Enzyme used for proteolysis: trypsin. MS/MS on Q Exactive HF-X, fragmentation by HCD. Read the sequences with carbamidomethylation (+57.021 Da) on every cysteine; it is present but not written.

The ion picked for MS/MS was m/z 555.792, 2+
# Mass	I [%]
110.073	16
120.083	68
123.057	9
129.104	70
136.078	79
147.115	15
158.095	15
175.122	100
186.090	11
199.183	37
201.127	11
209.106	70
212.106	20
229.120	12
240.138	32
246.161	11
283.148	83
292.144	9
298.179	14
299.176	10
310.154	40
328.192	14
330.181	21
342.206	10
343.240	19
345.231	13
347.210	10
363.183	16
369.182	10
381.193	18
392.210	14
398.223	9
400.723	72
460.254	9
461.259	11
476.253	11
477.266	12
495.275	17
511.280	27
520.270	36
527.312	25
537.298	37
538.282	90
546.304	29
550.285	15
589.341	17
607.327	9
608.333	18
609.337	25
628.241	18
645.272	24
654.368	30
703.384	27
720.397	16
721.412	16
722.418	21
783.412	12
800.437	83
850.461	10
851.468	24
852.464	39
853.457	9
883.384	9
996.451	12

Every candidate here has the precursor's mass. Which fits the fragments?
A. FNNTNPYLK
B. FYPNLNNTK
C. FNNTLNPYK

It's B: FYPNLNNTK. b and y ions matched: 1 for A, 6 for B and 1 for C.

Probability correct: 0.99
Marked peaks:
y(7): 800.437
a(2): 283.148
imm. Y: 136.078
y(7)²⁺: 400.723
y(1)-H2O: 129.104
imm. F: 120.083
y(6): 703.384
y(5): 589.341
y(1): 147.115
y(7)-NH3²⁺: 392.210
y(7)-NH3: 783.412
y(4): 476.253